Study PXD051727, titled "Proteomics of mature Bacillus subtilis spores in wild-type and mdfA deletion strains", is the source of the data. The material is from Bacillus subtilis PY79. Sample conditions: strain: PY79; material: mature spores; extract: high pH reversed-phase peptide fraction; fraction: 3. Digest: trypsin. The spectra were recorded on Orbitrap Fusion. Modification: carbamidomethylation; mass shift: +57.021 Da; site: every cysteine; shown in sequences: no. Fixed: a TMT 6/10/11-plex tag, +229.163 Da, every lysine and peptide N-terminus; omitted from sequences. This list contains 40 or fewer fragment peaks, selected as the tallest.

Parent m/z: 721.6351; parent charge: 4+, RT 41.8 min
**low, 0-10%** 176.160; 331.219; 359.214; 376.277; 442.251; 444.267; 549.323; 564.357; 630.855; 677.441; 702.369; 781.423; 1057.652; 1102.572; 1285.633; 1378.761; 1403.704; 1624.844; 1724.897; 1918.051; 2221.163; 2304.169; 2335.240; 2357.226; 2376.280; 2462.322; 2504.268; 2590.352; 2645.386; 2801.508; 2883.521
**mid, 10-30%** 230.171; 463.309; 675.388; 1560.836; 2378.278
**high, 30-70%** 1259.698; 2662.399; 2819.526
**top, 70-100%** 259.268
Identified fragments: intact tag = 230.171 | a1 = 331.219 | b1 = 359.214 | y1 = 376.277 | b2-CH4SO = 442.251 | y2 = 463.309 | y4 = 675.388 | b4-CH4SO = 702.369 | y9 = 1259.698 | b10-CH4SO = 1560.836 | b10 = 1624.844 | y13 = 1918.051 | b17-CH4SO = 2357.226 | y17 = 2378.278 | prec = 2883.521
Rank 1: EM[Oxidation]PYVTGKEDYPPARPDSK - probable, 90%
Molecular formula: C120[13C]12H206N27[15N]3O39S
Mass error: +0.7 ppm
Intensity explained: 36%
Organism: Bacillus subtilis
Precursor neutral mass: 2882.511 Da
Residues whose order the peaks leave open: P3-T6, G7-D10, Y11-R15, P16-D17